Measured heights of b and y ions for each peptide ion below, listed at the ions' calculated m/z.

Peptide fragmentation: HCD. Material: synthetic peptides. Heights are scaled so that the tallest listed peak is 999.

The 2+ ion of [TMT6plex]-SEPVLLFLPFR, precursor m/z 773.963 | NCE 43
175.119	939	y1
317.202	759	b1
322.187	60	y2
419.240	709	y3
446.245	999	b2
532.324	180	y4
543.298	190	b3
642.366	619	b4
679.393	150	y5
755.450	819	b5
792.477	120	y6
868.534	470	b6
905.561	90	y7
1004.629	40	y8
1015.603	160	b7
1101.682	390	y9
1128.687	30	b8
1230.724	40	y10
1372.808	30	b10

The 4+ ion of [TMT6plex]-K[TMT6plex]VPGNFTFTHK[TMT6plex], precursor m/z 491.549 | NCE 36
257.171	509	y2++
294.218	110	b1++
307.695	190	y3++
343.752	230	b2++
376.276	729	y1
381.229	40	y4++
420.789	160	b4++
431.753	20	y5++
477.810	999	b5++
513.335	599	y2
529.973	10	b10+++
551.345	579	b6++
587.428	50	b1
601.869	669	b7++
614.382	330	y3
639.346	40	y9++
675.403	170	b8++
686.497	70	b2
725.927	80	b9++
761.451	160	y4
862.498	50	y5
954.614	30	b5
1101.682	10	b6
1202.730	10	b7

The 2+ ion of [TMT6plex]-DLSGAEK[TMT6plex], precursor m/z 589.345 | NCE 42
345.197	999	b1
376.276	899	y1
458.281	180	b2
505.318	230	y2
545.313	210	b3
576.355	180	y3
602.335	340	b4
633.377	250	y4
673.372	290	b5
720.409	380	y5
802.414	260	b6
833.493	340	y6